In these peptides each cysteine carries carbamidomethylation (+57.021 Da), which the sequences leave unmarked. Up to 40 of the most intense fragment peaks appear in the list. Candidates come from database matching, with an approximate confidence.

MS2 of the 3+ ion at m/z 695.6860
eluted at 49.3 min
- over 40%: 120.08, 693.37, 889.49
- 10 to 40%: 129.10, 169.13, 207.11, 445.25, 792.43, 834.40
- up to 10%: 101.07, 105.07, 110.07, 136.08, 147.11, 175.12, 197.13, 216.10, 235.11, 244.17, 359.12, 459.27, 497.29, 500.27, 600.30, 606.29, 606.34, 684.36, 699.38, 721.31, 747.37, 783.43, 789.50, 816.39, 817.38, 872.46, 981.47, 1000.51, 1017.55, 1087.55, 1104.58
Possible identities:
1. SFKNEDLFSQPVSFNGLR - 0.99
Mods: none
Elemental formula: C94H141N25O29
Calculated mass: 2084.0327 Da
Explained intensity: 82%
Bond coverage: 12 of 17
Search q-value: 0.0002
Protein: Bone morphogenetic protein 10 (BMP10, O95393)
Measured neutral mass: 2084.036 Da
Peaks accounted for:
101.07 imm(Q)
120.08 imm(F)
169.13 internal PV-28
175.12 y1
197.13 internal PV
207.11 a2
216.10 internal SQ
235.11 b2
359.12 internal NED
445.25 y8^2+
459.27 y4
500.27 y9-18^2+
606.29 b5
606.34 y5
693.37 y6
721.31 b6
792.43 y7
816.39 b7-18
817.38 b7-17
834.40 b7
872.46 y8-17
889.49 y8
981.47 b8
1000.51 y9-17
1017.55 y9
1087.55 y10-17
1104.58 y10

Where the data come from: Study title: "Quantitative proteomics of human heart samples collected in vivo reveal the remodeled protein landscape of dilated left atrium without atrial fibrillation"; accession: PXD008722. The sample was prepared from Homo sapiens. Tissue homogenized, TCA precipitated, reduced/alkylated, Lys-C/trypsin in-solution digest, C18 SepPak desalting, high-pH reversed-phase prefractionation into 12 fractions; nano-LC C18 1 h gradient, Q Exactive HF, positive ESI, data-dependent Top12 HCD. Digestion was done with trypsin. Fragmentation | HCD.